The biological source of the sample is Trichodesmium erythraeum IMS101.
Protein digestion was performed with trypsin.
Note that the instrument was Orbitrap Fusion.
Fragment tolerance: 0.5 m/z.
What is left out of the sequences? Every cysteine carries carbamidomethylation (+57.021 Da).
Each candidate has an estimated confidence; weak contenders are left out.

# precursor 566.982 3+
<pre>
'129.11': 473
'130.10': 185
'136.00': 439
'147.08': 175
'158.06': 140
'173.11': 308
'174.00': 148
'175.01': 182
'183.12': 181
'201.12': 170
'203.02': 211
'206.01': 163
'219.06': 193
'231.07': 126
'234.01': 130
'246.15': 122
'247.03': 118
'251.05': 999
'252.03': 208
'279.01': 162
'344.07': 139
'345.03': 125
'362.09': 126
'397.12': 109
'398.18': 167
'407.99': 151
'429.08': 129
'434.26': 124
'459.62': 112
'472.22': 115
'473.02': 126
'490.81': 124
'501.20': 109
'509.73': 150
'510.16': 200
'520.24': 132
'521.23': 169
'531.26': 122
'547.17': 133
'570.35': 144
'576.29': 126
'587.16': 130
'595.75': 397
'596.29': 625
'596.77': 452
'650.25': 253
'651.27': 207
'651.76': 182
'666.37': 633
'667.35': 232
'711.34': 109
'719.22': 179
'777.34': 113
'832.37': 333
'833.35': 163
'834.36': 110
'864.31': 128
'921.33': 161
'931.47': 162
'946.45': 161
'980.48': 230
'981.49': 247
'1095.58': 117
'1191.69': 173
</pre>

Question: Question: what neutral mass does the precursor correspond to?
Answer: The expression (m/z − 1.00728) × 3 evaluates to 1697.924 Da.

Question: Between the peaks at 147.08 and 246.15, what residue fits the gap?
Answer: The distance between the peaks is 99.07, which fits the residue mass of valine (V), 99.07.

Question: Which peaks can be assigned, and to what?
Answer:
147.08,y1
246.15,y2
472.22,y4
666.37,y6
980.48,y9
490.81,y9^2
547.17,y10^2
596.29,y11^2
711.34,y13^2
279.01,b2
719.22,b6
129.11,y1-H2O
362.09,b3-H2O
251.05,a2
136.00,imm(Y)
667.35,y6 iso1

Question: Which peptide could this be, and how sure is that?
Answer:
* DYTEPLGEKPPLLVK (prob. 99%)

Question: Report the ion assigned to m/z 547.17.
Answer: m/z 547.17 is labelled y10^2, which refers to the last 10 residues (LGEKPPLLVK), charge 2+.